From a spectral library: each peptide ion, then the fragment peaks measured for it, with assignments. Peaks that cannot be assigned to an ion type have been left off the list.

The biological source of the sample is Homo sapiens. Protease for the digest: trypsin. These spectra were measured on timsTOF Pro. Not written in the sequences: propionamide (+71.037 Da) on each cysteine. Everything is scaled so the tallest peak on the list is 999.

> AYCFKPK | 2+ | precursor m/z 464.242
207.1148 49 a2
244.1669 179 y2
294.1306 32 internal CF-CO
322.1235 81 internal CF
338.6789 84 y5-NH3++
347.1947 66 y5++
372.2629 97 y3
409.1563 24 b3
428.7281 130 y6++
450.2214 89 internal CFK
519.3298 283 y4
693.3749 999 y5
856.4479 48 y6
Match probability: 98%